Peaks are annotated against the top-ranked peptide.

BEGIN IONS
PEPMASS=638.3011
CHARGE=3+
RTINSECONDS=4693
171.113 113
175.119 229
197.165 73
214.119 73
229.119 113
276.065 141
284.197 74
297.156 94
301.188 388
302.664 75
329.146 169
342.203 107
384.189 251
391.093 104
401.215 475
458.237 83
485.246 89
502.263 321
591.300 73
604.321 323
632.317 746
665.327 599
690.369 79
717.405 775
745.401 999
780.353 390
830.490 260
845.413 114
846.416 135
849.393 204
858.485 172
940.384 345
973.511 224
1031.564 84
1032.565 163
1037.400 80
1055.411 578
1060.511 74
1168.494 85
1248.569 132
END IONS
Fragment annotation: y1 at 175.12 | internal ID at 229.12 | internal DC[+57.0215] at 276.07 | internal LID at 342.20 | y3-NH3 at 384.19 | internal DC[+57.0215]D at 391.09 | y3 at 401.22 | b5 at 485.25 | y4 at 502.26 | a6 at 604.32 | b6 at 632.32 | y5 at 665.33 | a7 at 717.41 | b7 at 745.40 | y6 at 780.35 | a8 at 830.49 | b8 at 858.49 | y7 at 940.38 | b9 at 973.51 | y8-H2O at 1037.40 | y8 at 1055.41 | y9 at 1168.49 | b11 at 1248.57
Peptide: VRDGGFLIDC[+57.0215]DYTPER (0.99)
Mods: carbamidomethylation on C10 | Elemental formula: C82H125N23O28S | Calculated mass: 1911.8785 Da | Precursor mass error: +1.5 ppm | Explained intensity: 78% | Residues the ladder does not order: V1-G5, P14-E15

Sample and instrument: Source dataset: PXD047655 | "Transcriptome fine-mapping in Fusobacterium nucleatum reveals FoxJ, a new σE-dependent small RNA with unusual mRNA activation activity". This sample is of Fusobacterium nucleatum subsp. nucleatum ATCC 23726 origin. Sample conditions: strain: ATCC 23726; material: cells; genome: NZ_CP028109.1. Peptides were produced with trypsin as the protease. Recorded with HCD fragmentation (instrument: Orbitrap Fusion).